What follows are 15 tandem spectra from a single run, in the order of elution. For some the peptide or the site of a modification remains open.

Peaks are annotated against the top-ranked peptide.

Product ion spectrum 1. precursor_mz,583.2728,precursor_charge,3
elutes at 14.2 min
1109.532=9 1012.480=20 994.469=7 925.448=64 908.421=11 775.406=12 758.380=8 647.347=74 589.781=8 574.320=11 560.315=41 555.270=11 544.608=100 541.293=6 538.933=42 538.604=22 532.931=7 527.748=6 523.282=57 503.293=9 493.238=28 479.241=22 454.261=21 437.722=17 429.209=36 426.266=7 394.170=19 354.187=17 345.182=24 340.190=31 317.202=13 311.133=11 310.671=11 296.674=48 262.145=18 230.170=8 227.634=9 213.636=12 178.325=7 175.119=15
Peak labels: no assignments
ID: unknown

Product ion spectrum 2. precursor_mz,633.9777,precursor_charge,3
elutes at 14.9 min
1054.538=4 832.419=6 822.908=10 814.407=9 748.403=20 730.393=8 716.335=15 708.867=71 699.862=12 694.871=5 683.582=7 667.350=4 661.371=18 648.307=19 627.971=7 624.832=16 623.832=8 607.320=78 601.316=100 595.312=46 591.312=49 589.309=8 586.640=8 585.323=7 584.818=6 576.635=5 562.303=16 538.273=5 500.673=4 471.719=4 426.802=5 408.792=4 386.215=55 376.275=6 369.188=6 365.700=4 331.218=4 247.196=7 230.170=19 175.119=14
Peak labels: 175.119 = y1 +R; 386.215 = y3 +PN; 331.218 = b1 +[+229.1629]-T; 562.303 = b4 +SGS; 661.371 = b5 +V; 748.403 = b6 +S; 623.832 = b11^2; 667.350 = b12^2 +S; 369.188 = y3-NH3; 1054.538 = y10-H3PO4; 730.393 = b6-H2O; 708.867 = b13-H3PO4^2; 814.407 = b15-H3PO4^2; 601.316 = p-H3PO4^3; 627.971 = p-H2O^3; 230.170 = intact tag
ID: [+229.1629]-TSGSVSPTSGRST[+79.9663]PNR, secure, 98%
Formula: C70[13C]4H128N24[15N]O31P
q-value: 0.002
Residues the ladder does not order: S2-S4, P7-R11, P14-N15

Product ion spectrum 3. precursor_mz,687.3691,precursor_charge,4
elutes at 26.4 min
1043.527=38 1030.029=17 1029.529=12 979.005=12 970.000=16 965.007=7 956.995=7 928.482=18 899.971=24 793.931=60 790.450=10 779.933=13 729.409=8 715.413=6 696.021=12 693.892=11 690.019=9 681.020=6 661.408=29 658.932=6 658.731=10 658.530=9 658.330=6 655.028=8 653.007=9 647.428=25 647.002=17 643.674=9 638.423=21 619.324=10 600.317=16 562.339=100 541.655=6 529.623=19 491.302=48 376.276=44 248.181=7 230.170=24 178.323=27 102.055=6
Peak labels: 376.276 = y1 +K[+229.1629]; 491.302 = y2 +D; 562.339 = y3 +A; 661.408 = y4 +V; 790.450 = y5 +E; 693.892 = b7^2; 729.409 = b8^2 +A; 793.931 = b9^2 +E; 529.623 = b9^3; 899.971 = b11^2 +PD; 600.317 = b11^3; 928.482 = b12^2 +G; 619.324 = b12^3; 979.005 = b13^2 +T; 653.007 = b13^3; 1043.527 = b14^2 +E; 696.021 = b14^3; 970.000 = b13-H2O^2; 102.055 = imm E; 230.170 = intact tag
ID: [+229.1629]-Q[+0.9840]K[+229.1629]QREEQAEPDGTEVADK[+229.1629], uncertain, 40%; [+229.1629]-QK[+229.1629]QREEQ[+0.9840]AEPDGTEVADK[+229.1629], outside chance, 30%; [+229.1629]-QK[+229.1629]Q[+0.9840]REEQAEPDGTEVADK[+229.1629], outside chance, 25%
Same sequence; the site is what is uncertain.

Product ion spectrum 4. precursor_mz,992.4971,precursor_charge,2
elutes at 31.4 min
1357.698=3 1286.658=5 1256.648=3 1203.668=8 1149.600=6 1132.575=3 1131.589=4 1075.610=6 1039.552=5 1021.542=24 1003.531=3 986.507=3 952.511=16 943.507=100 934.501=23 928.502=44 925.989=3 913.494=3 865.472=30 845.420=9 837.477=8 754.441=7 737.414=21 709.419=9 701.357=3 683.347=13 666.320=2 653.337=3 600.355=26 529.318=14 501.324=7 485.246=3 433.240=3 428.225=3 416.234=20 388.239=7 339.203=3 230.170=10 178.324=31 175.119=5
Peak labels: 175.119 = y1 +R; 416.234 = b2 +[+229.1629]-GE; 529.318 = b3 +I; 600.355 = b4 +A; 737.414 = b5 +H; 865.472 = b6 +Q; 1075.610 = b8 +PL; 1203.668 = b9 +Q; 428.225 = y4-H3PO4; 485.246 = y5-H3PO4; 683.347 = y7-H3PO4; 1021.542 = y10-H3PO4; 1149.600 = y11-H3PO4; 1286.658 = y12-H3PO4; 1357.698 = y13-H3PO4; 388.239 = a2; 501.324 = a3; 709.419 = a5; 837.477 = a6; 943.507 = p-H3PO4^2; 339.203 = internal QPL; 230.170 = intact tag
ID: [+229.1629]-GEIAHQPLQPTGPSS[+79.9663]R, uncertain, 55%; [+229.1629]-GEIAHQPLQPTGPS[+79.9663]SR, uncertain, 45%
Same sequence; the site is what is uncertain.

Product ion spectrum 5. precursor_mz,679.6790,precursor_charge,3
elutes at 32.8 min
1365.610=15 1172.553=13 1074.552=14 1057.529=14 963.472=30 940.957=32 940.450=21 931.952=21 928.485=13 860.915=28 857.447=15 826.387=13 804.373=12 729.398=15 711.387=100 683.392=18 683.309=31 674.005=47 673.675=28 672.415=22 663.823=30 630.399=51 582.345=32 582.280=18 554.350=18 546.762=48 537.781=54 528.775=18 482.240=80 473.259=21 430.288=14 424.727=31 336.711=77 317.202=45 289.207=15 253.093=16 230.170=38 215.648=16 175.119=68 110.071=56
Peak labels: 175.119 = y1 +R; 430.288 = y3 +VR; 215.648 = y3^2; 672.415 = y5 +LE; 336.711 = y5^2; 473.259 = y8^2 +ASD; 1074.552 = y9 +E; 537.781 = y9^2; 663.823 = y11^2 +HD; 860.915 = y15^2; 317.202 = b1 +[+229.1629]-S; 582.345 = b4 +PS[-18.0106]V; 711.387 = b5 +E; 424.727 = b6^2 +H; 963.472 = b7 +D; 482.240 = b7^2; 546.762 = b8^2 +E; 582.280 = b9^2 +A; 1365.610 = b11 +SD; 683.309 = b11^2; 804.373 = b13^2 +LE; 931.952 = b15^2 +VR; 857.447 = y7-NH3; 928.485 = y8-NH3; 1057.529 = y9-NH3; 528.775 = y9-H2O^2; 1172.553 = y10-NH3; 289.207 = a1; 554.350 = a4; 683.392 = a5; 673.675 = p-H2O^3; 674.005 = p-NH3^3; 253.093 = internal HD; 110.071 = imm H; 230.170 = intact tag
ID: [+229.1629]-SPS[-18.0106]VEHDEASDLEVRR, favoured, 80%

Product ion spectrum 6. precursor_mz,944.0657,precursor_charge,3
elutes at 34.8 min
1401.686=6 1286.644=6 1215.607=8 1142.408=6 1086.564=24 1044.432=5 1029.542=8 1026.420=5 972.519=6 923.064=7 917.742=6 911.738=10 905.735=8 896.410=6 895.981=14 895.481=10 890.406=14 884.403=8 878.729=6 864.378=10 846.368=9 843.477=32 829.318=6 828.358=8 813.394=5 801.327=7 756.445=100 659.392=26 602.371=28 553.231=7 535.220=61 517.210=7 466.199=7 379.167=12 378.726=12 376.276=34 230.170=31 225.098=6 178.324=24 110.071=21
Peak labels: 376.276 = y1 +K[+229.1629]; 602.371 = y3 +PE; 659.392 = y4 +G; 756.445 = y5 +P; 378.726 = y5^2; 843.477 = y6 +S; 972.519 = y7 +Q[+0.9840]; 1029.542 = y8 +G; 1086.564 = y9 +G; 1215.607 = y10 +E; 1286.644 = y11 +A; 379.167 = b1 +[+229.1629]-C[+45.9877]; 466.199 = b2 +S; 553.231 = b3 +S; 864.378 = b6 +PVD; 535.220 = b3-H2O; 846.368 = b6-H2O; 110.071 = imm H; 230.170 = intact tag
ID: [+229.1629]-C[+45.9877]SSPVDM[+15.9949]DHS[+79.9663]NAEGGQ[+0.9840]SPGPEK[+229.1629], probable, 90%
Formula: C105[13C]8H179N28[15N]2O46PS3
Residues the ladder does not order: P4-D6, M7-N11, P20-E21

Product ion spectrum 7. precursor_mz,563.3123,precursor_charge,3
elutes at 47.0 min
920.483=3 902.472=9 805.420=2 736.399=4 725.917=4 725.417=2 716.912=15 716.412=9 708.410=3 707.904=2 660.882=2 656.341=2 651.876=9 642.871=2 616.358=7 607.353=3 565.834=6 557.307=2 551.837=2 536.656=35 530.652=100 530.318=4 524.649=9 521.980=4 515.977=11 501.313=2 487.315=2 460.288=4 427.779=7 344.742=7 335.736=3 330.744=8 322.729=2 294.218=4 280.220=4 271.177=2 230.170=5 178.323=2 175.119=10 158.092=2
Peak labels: 175.119 = y1 +R; 460.288 = y4 +TAL; 736.399 = y6 +FE; 920.483 = y8 +PS; 294.218 = b1^2 +[+229.1629]-K[+229.1629]; 158.092 = y1-NH3; 271.177 = y2-NH3; 805.420 = y7-H2O; 902.472 = y8-H2O; 335.736 = b2-H3PO4^2; 427.779 = b4-H3PO4^2; 501.313 = b5-H3PO4^2; 565.834 = b6-H3PO4^2; 616.358 = b7-H3PO4^2; 656.341 = b7-H2O^2; 651.876 = b8-H3PO4^2; 530.652 = p-H3PO4^3; 557.307 = p-H2O^3; 230.170 = intact tag
ID: [+229.1629]-K[+229.1629]T[+79.9663]PSFETALR, favoured, 80%; [+229.1629]-K[+229.1629]TPS[+79.9663]FETALR, outside chance, 20%
Same sequence; the site is what is uncertain.

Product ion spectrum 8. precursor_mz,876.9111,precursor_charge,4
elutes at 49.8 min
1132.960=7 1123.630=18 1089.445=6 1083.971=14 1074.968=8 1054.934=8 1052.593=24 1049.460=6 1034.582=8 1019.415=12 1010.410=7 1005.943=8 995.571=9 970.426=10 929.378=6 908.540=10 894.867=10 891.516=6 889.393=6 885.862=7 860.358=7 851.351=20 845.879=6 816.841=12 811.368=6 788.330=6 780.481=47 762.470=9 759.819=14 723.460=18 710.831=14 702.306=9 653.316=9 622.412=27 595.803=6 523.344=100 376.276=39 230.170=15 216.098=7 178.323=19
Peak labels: 376.276 = y1 +K[+229.1629]; 523.344 = y2 +F; 622.412 = y3 +V; 723.460 = y4 +T; 780.481 = y5 +G; 908.540 = y6 +Q; 995.571 = y7 +S; 1052.593 = y8 +G; 1123.630 = y9 +A; 702.306 = b9^2; 759.819 = b10^2 +D; 788.330 = b11^2 +G; 816.841 = b12^2 +G; 860.358 = b13^2 +S; 1019.415 = b17^2; 1054.934 = b18^2 +A; 762.470 = y5-H2O; 891.516 = y6-NH3; 1034.582 = y8-H2O; 851.351 = b13-H2O^2; 894.867 = b14-H2O^2; 1010.410 = b17-H2O^2; 1089.445 = b19-H2O^2; 1132.960 = b20-H2O^2; 216.098 = internal SQ; 230.170 = intact tag
ID: [+229.1629]-LTRY[+79.9663]SQDDN[+0.9840]DGGSSSSGASSVAGSQGTVFK[+229.1629], favoured, 75%; [+229.1629]-LTRY[+79.9663]SQ[+0.9840]DDNDGGSSSSGASSVAGSQGTVFK[+229.1629], outside chance, 15%

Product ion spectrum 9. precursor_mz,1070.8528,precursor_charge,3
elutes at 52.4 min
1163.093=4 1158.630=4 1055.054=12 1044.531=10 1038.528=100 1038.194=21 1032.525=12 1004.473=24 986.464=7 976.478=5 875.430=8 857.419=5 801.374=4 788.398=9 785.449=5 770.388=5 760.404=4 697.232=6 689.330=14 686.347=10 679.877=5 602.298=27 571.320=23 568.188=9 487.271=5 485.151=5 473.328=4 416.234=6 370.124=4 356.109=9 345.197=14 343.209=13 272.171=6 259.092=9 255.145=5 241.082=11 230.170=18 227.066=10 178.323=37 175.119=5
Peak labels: 175.119 = y1 +R; 272.171 = y2 +P; 343.209 = y3 +A; 571.320 = y5 +VE; 686.347 = y6 +D; 801.374 = y7 +D; 1158.630 = y8 +K[+229.1629]; 679.877 = y10^2 +TV; 345.197 = b1 +[+229.1629]-N[+0.9840]; 416.234 = b2 +A; 487.271 = b3 +A; 602.298 = b4 +D; 255.145 = y2-NH3; 1055.054 = y18-H2O^2; 1163.093 = y20-H2O^2; 770.388 = b6-H3PO4; 857.419 = b7-H3PO4; 986.464 = b8-H3PO4; 1038.194 = p-H3PO4^3; 230.170 = intact tag
ID: [+229.1629]-N[+0.9840]AADS[+79.9663]VSEPSESTGPITVK[+229.1629]DDVEAPR, probable, 90%
Formula: C126[13C]8H219N32[15N]2O54P
Residues the ladder does not order: S5-I16, T17-V18, V22-E23

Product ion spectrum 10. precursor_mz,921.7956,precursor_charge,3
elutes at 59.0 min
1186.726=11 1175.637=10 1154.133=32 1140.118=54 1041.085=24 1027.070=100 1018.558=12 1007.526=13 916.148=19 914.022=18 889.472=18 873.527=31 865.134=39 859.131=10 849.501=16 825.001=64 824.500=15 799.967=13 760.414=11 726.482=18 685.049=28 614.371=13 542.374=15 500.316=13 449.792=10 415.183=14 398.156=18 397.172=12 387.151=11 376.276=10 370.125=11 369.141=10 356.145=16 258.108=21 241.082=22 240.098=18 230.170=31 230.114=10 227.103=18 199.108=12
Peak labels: 376.276 = y1 +K[+229.1629]; 230.170 = intact tag
ID: [+229.1629]-ISATAAAAVLSREPYMC[+45.9877]VQC[+45.9877]K[+229.1629] as its M+1 isotope, outside chance, 30%; [+229.1629]-ISATAAAAVLSREPYMC[+45.9877]VQ[+0.9840]C[+45.9877]K[+229.1629], outside chance, 30%; [+229.1629]-STQK[+229.1629]C[+45.9877]SSC[+45.9877]APIIGEYAGEVLR as its M+1 isotope, outside chance, 5%

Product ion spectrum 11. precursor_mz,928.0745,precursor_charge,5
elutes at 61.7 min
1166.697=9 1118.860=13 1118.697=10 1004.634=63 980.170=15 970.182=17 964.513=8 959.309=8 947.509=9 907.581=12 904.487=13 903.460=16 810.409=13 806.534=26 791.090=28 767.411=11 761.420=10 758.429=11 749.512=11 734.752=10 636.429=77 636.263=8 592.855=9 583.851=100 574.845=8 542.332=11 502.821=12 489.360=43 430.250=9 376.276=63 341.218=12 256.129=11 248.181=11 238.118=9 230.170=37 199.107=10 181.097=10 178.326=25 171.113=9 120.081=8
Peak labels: 376.276 = y1 +K[+229.1629]; 489.360 = y2 +L; 636.429 = y3 +F; 749.512 = y4 +I; 806.534 = y5 +G; 907.581 = y6 +T; 1004.634 = y7 +P; 502.821 = y7^2; 430.250 = b2 +[+229.1629]-EA; 542.332 = b6^2; 810.409 = b10^2; 767.411 = b14^3; 791.090 = b15^3 +A; 1166.697 = b7-H3PO4; 583.851 = b7-H3PO4^2; 761.420 = b10-H3PO4^2; 171.113 = internal GI; 181.097 = internal PT-H2O; 199.107 = internal PT; 238.118 = internal PTG-H2O; 256.129 = internal PTG; 120.081 = imm F; 230.170 = intact tag
ID: [+229.1629]-EAPAK[+229.1629]QT[+79.9663]PEEPPK[+229.1629]EAPPEDQS[+79.9663]PTAEEPTGIFLK[+229.1629] as its M+1 isotope, favoured, 80%; [+229.1629]-EAPAK[+229.1629]QT[+79.9663]PEEPPK[+229.1629]EAPPEDQSPT[+79.9663]AEEPTGIFLK[+229.1629] as its M+1 isotope, outside chance, 10%
Same sequence; the site is what is uncertain.

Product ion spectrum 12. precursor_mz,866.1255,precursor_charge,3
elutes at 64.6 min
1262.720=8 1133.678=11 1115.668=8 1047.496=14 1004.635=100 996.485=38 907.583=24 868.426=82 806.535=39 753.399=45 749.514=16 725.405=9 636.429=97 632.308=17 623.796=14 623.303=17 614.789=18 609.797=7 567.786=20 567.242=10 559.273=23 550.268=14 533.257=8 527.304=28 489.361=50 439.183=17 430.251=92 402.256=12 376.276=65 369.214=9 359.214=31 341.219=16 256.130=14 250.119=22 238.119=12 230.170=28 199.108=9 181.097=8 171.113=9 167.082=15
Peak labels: 376.276 = y1 +K[+229.1629]; 489.361 = y2 +L; 636.429 = y3 +F; 749.514 = y4 +I; 806.535 = y5 +G; 907.583 = y6 +T; 1004.635 = y7 +P; 1133.678 = y8 +E; 1262.720 = y9 +E; 359.214 = b1 +[+229.1629]-E; 430.251 = b2 +A; 527.304 = b3 +P; 753.399 = b5 +PE; 868.426 = b6 +D; 996.485 = b7 +Q; 1115.668 = y8-H2O; 1047.496 = b8-H2O; 402.256 = a2; 725.405 = a5; 167.082 = internal S[-18.0106]P; 171.113 = internal GI; 181.097 = internal PT-H2O; 199.108 = internal PT; 238.119 = internal PTG-H2O; 256.130 = internal PTG; 369.214 = internal PTGI; 439.183 = internal PPED; 567.242 = internal PPEDQ; 230.170 = intact tag
ID: [+229.1629]-EAPPEDQS[-18.0106]PTAEEPTGIFLK[+229.1629], probable, 90%
Formula: C111[13C]8H184N24[15N]2O38
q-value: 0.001
Residues the ladder does not order: P4-E5, S8-A11

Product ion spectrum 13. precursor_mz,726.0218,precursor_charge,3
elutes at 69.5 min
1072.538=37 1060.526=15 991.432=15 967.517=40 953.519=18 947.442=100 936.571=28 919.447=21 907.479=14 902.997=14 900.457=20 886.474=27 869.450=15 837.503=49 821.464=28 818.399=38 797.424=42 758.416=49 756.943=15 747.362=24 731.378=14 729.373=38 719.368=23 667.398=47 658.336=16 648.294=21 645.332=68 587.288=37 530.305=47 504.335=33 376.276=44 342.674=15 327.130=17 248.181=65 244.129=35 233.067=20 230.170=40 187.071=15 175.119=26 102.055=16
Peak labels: 175.119 = y1 +R; 530.305 = y4 +NLQ; 645.332 = y5 +D; 758.416 = y6 +I; 886.474 = y7 +Q; 1072.538 = y9 +GE; 991.432 = b7; 869.450 = y7-NH3; 102.055 = imm E; 230.170 = intact tag
ID: [+229.1629]-HADTVAELGEQIDNLQR + a calcium ion in place of two protons (+37.947 Da) (site open), uncertain, 40%

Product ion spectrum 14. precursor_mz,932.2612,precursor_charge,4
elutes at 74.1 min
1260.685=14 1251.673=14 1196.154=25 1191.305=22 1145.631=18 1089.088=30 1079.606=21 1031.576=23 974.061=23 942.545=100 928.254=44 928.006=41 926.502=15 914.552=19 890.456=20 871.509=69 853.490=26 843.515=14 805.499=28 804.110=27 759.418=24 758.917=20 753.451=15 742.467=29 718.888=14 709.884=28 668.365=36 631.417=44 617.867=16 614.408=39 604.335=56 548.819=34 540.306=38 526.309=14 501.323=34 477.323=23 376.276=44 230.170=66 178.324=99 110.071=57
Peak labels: 376.276 = y1 +K[+229.1629]; 477.323 = y2 +T; 805.499 = y5 +NTL; 631.417 = y7^2 +K[+229.1629]V; 753.451 = y9^2 +ED; 853.490 = y11^2 +AE; 974.061 = y13^2 +LQ; 1031.576 = y14^2 +D; 1089.088 = y15^2 +D; 1145.631 = y16^2 +L; 1196.154 = y17^2 +T; 501.323 = b2 +[+229.1629]-K[+72.0211]A; 614.408 = b3 +L; 742.467 = b4 +Q; 871.509 = b5 +E; 942.545 = b6 +A; 1079.606 = b7 +H; 540.306 = b7^2; 604.335 = b8^2 +Q; 668.365 = b9^2 +Q; 718.888 = b10^2 +T; 890.456 = b13^2 +LDD; 1251.673 = y18-NH3^2; 709.884 = b10-H2O^2; 843.515 = a5; 914.552 = a6; 928.006 = p-NH3^4; 110.071 = imm H; 230.170 = intact tag; 928.254 = p-NH3^4 iso1
ID: [+229.1629]-K[+72.0211]ALQEAHQQTLDDLQAEEDK[+229.1629]VNTLTK[+229.1629], favoured, 75%

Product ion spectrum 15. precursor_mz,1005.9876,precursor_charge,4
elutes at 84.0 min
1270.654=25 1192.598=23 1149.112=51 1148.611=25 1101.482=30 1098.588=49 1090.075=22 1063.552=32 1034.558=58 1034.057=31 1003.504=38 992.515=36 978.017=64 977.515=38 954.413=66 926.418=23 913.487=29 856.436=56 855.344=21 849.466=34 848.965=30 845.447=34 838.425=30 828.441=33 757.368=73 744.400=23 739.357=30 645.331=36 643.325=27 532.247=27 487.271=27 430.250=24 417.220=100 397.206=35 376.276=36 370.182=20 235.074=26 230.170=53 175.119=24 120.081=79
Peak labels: 175.119 = y1 +R; 417.220 = y3 +QN; 532.247 = y4 +D; 645.331 = y5 +I; 744.400 = y6 +V; 845.447 = y7 +T; 992.515 = y8 +F; 1063.552 = y9 +A; 1192.598 = y10 +E; 848.965 = y12^2 +FK[+229.1629]; 913.487 = y13^2 +E; 977.515 = y14^2 +Q; 1034.057 = y15^2 +I; 1148.611 = y17^2 +TQ; 430.250 = b2 +[+229.1629]-AE; 487.271 = b3 +G; 855.344 = b6 +S[+79.9663]SN; 954.413 = b7 +V; 1101.482 = b8 +F; 643.325 = b5-H3PO4; 757.368 = b6-H3PO4; 856.436 = b7-H3PO4; 1003.504 = b8-H3PO4; 926.418 = a7; 235.074 = internal SM[+15.9949]; 120.081 = imm F; 230.170 = intact tag; 849.466 = y12^2 iso1; 978.017 = y14^2 iso1; 1034.558 = y15^2 iso1; 1149.112 = y17^2 iso1
ID: [+229.1629]-AEGS[+79.9663]SNVFSM[+15.9949]FDQTQIQEFK[+229.1629]EAFTVIDQNR, favoured, 75%; [+229.1629]-AEGSS[+79.9663]NVFSM[+15.9949]FDQTQIQEFK[+229.1629]EAFTVIDQNR, outside chance, 25%
Same sequence; the site is what is uncertain.

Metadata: Taxon: Mus musculus. Sample conditions: strain: C57BL/6J; material: quadriceps muscle; extract: TiO2 phosphopeptide enrichment (acetyl-lysine flow-through); sex: male; mixed groups: young, aged, aged + Corylin, pooled reference. enzyme=trypsin. MS instrument: Orbitrap Fusion Lumos.